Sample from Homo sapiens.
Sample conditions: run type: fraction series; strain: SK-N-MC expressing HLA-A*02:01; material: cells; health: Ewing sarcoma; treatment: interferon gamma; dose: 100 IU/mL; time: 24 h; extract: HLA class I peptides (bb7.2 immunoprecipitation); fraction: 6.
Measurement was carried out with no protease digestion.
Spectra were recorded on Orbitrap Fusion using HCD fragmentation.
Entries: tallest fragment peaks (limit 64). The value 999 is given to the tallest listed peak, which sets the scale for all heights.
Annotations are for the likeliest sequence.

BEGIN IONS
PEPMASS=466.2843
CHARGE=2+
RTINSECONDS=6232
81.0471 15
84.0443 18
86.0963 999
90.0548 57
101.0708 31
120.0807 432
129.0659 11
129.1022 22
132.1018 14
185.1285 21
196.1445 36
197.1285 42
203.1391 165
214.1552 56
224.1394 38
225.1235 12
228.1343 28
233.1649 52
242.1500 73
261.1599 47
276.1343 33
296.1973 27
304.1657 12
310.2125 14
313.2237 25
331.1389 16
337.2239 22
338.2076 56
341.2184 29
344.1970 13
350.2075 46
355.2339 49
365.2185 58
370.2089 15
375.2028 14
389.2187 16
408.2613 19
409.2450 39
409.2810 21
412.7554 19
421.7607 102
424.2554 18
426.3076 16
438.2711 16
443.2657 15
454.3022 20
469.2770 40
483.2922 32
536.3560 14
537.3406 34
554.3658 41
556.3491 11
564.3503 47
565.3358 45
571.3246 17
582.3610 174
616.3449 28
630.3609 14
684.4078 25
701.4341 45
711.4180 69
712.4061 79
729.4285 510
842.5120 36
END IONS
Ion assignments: {"imm(Q-NH3)": 84.04, "imm(L/I)": 86.10, "y(1)": 90.05, "a(1)": 101.07, "imm(F)": 120.08, "internal AG": 129.07, "y(2)-H2O": 185.13, "y(2)": 203.14, "a(2)": 214.16, "b(2)-H2O": 224.14, "b(2)-NH3": 225.12, "internal AGV": 228.13, "internal FL-CO": 233.16, "b(2)": 242.15, "internal FL": 261.16, "internal GVF": 304.17, "b(3)-H2O": 337.22, "b(3)-NH3": 338.21, "internal LAGV": 341.22, "y(3)": 350.21, "b(3)": 355.23, "internal AGVF": 375.20, "b(4)-H2O": 408.26, "b(4)-NH3": 409.25, "b(5)": 483.29, "a(6)": 554.37, "b(6)-H2O": 564.35, "b(6)-NH3": 565.34, "b(6)": 582.36, "a(7)": 701.43, "b(7)-H2O": 711.42, "b(7)-NH3": 712.41, "b(7)": 729.43, "b(8)": 842.51}
Putative peptide: QLLAGVFLA
How sure: very high, 99%
Calculated monoisotopic mass: 930.5539 Da
Mass error: +0.2 ppm
Intensity explained: 82%
Protein: Tenascin (TNC, P24821)
Position in protein: 6-14
Precursor neutral mass: 930.554 Da